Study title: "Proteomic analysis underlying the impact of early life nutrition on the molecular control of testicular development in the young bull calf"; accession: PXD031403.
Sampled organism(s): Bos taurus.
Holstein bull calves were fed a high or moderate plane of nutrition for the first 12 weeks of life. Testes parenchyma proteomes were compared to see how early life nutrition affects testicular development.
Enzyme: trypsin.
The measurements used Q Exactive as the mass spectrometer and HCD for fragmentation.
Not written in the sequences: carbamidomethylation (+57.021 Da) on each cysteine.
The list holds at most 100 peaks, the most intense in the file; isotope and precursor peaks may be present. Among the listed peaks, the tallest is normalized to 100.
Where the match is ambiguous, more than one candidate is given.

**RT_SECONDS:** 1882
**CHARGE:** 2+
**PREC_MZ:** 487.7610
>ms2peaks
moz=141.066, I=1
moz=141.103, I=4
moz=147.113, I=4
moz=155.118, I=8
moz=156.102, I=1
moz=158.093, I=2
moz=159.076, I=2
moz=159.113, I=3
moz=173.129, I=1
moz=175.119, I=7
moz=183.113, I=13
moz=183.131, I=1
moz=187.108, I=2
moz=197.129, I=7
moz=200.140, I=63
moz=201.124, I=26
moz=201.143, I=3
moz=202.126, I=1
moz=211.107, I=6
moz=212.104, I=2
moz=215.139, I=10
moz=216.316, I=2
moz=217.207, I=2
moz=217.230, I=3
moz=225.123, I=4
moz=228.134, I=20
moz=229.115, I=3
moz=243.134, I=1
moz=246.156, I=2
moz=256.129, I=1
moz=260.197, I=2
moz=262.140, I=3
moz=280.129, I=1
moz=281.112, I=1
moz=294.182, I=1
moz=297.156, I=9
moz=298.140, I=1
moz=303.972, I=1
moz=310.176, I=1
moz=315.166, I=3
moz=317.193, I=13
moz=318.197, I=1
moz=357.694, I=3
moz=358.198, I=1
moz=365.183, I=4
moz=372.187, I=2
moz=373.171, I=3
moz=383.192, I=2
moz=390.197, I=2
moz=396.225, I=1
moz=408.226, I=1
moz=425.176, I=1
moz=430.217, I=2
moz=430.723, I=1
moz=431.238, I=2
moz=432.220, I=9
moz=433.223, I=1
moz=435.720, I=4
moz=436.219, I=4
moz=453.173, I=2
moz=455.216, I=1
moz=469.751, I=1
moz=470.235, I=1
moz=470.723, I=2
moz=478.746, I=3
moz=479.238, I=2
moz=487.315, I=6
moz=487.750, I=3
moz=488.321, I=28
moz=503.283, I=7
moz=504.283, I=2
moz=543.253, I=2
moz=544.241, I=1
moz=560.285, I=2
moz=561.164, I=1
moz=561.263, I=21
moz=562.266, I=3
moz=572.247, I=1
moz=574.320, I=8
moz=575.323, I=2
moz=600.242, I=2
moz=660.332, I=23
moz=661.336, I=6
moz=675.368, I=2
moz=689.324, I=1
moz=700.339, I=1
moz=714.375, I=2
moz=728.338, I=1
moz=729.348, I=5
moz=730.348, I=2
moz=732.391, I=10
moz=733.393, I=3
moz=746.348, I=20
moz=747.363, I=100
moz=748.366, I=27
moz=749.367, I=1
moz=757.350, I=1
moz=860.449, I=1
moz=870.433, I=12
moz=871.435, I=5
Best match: ELGTALQDK
Chance of being right: 90%
Modifications: none
Formula: C41H71N11O16
Calculated monoisotopic mass: 973.5080 Da
Precursor mass error: -0.6 ppm
Intensity explained: 11%
Bond coverage: 7 of 8
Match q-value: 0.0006
Peak assignments:
- 147.113: y1
- 262.140: y2
- 390.197: y3
- 503.283: y4
- 574.320: y5
- 675.368: y6
- 732.391: y7
- 243.134: b2
- 372.187: y3-H2O
- 373.171: y3-NH3
- 714.375: y7-H2O
- 357.694: y7-H2O++
- 225.123: b2-H2O
- 383.192: b4-H2O
- 215.139: a2
- 358.198: y7-H2O++ iso1
- 504.283: y4 iso1
- 575.323: y5 iso1
- 733.393: y7 iso1
Looks chimeric with: DLGEEHFK, 2+, precursor 487.73. Ions: y2 294.182, y3 431.238, y4 560.285, y5 689.324, y6 746.348